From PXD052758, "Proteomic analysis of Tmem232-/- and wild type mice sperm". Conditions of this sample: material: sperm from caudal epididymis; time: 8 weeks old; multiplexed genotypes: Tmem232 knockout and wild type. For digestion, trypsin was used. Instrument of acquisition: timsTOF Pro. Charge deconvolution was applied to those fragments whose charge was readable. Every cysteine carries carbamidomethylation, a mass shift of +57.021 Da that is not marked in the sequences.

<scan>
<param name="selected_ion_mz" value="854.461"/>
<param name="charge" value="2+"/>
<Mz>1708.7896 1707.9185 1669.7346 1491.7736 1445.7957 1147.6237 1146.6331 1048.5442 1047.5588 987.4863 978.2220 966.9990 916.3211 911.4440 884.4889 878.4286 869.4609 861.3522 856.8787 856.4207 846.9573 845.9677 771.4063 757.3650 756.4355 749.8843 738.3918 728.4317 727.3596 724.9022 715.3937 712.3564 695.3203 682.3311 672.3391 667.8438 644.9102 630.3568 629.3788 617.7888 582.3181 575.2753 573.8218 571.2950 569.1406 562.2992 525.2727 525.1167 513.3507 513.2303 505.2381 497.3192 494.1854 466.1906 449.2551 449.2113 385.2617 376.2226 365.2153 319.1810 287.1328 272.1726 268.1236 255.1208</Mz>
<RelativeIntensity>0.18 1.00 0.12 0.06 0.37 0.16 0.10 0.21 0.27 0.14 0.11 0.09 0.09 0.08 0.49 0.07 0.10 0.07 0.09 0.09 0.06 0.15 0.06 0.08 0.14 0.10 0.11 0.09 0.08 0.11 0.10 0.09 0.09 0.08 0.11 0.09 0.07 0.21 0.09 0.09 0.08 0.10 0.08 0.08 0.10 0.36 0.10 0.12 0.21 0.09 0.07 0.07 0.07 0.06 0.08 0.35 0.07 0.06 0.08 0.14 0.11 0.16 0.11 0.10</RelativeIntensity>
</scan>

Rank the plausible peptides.
* YVWLVYQQDKPLR, 99%

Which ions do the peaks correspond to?
385.2617 y3+, 513.3507 y4+, 756.4355 y6+, 884.4889 y7+, 1047.5588 y8+, 1146.6331 y9+, 573.8218 y9++, 630.3568 y10++, 1445.7957 y11+, 449.2113 b3+, 562.2992 b4+, 845.9677 p-NH3++, 1707.9185 p+, 376.2226 int. LVY